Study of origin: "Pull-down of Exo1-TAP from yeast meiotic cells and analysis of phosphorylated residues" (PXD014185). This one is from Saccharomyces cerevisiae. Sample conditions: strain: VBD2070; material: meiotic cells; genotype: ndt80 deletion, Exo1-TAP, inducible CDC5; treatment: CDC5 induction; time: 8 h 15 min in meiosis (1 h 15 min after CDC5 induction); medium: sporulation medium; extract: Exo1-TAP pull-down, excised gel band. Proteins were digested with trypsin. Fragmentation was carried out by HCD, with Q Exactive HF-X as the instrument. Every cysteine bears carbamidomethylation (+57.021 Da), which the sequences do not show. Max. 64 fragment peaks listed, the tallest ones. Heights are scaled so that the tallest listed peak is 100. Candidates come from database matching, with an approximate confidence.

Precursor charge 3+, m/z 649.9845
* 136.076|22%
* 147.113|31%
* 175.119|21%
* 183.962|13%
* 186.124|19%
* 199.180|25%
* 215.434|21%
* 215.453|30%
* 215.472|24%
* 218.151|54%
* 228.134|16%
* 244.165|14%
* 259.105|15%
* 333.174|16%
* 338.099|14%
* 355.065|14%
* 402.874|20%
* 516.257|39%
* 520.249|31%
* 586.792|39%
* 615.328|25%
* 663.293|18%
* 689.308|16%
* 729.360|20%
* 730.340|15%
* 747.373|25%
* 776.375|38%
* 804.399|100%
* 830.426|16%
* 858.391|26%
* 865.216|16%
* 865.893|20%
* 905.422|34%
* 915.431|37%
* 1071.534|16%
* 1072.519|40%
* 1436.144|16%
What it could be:
1. RFPDVNEGKEITNDDAK 99%
Mods: none
Elemental formula: C82H130N24O31
Monoisotopic mass: 1946.9334 Da
Intensity explained: 45%
Bonds covered: 10 of 16
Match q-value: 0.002
From protein: Meiosis-specific component of synaptonemal complex axial element protein core (RED1, A7A1E4)
Species: Saccharomyces cerevisiae
Interpreted peaks: 147.11 y1, 186.12 int. GK, 218.15 y2, 333.17 y3, 516.26 b4, 586.79 b10^2, 615.33 b5, 663.29 y6, 729.36 b6, 776.38 y7, 865.89 b15^2, 905.42 y8, 915.43 b8, 1072.52 y10-H2O